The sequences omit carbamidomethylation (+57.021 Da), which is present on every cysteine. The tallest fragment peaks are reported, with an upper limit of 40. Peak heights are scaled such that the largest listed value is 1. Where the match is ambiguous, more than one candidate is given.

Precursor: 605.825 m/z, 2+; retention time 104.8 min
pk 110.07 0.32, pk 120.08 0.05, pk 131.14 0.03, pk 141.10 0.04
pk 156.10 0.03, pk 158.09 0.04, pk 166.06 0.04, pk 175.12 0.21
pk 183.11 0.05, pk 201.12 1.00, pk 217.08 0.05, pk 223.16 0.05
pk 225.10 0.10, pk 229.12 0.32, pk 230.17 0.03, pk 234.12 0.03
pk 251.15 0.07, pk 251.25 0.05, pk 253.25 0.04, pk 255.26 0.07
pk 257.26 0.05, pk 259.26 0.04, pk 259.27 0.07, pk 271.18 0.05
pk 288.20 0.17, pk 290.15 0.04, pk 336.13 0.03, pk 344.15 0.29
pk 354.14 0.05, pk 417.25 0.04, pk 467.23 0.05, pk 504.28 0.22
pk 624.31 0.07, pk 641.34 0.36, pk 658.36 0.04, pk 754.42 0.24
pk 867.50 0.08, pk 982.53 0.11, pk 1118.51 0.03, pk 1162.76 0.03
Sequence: DLDIIHSELR, probability 99%
Modifications: none
Chemical formula: C52H87N15O18
Calculated monoisotopic mass: 1209.6354 Da
Explained intensity: 84%
Cleavages seen: 8 of 9
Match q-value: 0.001
Protein: Obg-like ATPase 1 (MGAL_10B076908, A0A8B6FBK7)
Residues: 110-119
Observed mass: 1209.635 Da
Residues whose order the peaks leave open: D1-L2
Fragment annotation: 110.07 is Imm-H | 158.09 is y1-NH3 | 175.12 is y1 | 201.12 is a2 | 217.08 is internal-SE | 223.16 is internal-IH-CO | 225.10 is internal-HS | 229.12 is b2 | 251.15 is internal-IH | 271.18 is y2-NH3 | 288.20 is y2 | 336.13 is internal-HSE-H2O | 344.15 is b3 | 354.14 is internal-HSE | 417.25 is y3 | 467.23 is internal-IHSE | 504.28 is y4 | 624.31 is y5-NH3 | 641.34 is y5 | 754.42 is y6 | 867.50 is y7 | 982.53 is y8

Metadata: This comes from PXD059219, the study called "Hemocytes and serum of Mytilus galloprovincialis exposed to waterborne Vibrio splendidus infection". Species sampled: Mytilus galloprovincialis. Mediterranean mussels were challenged with waterborne Vibrio splendidus for 24 hours and hemolymph proteomes were compared with unchallenged controls. Hemocytes and serum were analysed separately, each as a TMT 10-plex of 5 control and 5 infected pools, fractionated into 8 high-pH fractions. Conditions of this sample: run type: fraction series; material: hemocytes; tmt mix: 5 control and 5 Vibrio splendidus infected pools; fraction: high pH fraction 1. The sample was digested using trypsin. MS used: LTQ Orbitrap Elite.